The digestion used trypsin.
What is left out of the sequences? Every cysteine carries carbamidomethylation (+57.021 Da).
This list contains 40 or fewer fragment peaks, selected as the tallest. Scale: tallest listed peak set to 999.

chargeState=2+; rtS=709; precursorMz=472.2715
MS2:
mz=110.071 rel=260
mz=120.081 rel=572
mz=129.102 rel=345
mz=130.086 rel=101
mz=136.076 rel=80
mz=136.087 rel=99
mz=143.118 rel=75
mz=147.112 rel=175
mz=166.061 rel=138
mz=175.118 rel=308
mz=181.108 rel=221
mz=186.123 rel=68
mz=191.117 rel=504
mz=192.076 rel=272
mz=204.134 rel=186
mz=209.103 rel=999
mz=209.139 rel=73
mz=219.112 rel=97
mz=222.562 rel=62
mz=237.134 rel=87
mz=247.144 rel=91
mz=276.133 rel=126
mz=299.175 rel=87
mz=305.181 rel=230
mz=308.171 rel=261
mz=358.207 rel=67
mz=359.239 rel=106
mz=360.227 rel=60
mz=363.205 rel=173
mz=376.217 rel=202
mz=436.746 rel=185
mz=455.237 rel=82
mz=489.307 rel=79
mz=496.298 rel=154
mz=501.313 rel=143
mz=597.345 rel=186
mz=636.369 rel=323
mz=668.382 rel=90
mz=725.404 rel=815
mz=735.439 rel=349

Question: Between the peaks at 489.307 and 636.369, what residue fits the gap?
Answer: The spacing comes out at 147.062. That corresponds to phenylalanine (F), residue mass 147.068.

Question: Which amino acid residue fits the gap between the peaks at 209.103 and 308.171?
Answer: The residue matching the gap of 99.068 is valine (V), residue mass 99.068.

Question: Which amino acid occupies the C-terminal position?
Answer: Residue: lysine (K).

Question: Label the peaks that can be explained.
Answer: 147.112 y1 +K, 204.134 y2 +G, 305.181 y3 +T, 376.217 y4 +A, 489.307 y5 +I, 636.369 y6 +F, 735.439 y7 +V, 209.103 b2 +AH, 308.171 b3 +V, 455.237 b4 +F, 129.102 y1-H2O, 130.086 y1-NH3, 186.123 y2-H2O, 358.207 y4-H2O, 181.108 a2, 209.139 int HV-CO, 237.134 int HV, 247.144 int VF, 360.227 int VFI, 110.071 imm(H), 120.081 imm(F)

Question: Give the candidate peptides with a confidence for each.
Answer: AHVFIATGK, 99%

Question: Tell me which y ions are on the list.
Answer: y1, y2, y3, y4, y5, y6 and y7.

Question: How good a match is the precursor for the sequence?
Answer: The error is -0.3 ppm, given a calculated m/z of 472.2716.

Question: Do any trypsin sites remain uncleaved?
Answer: None present.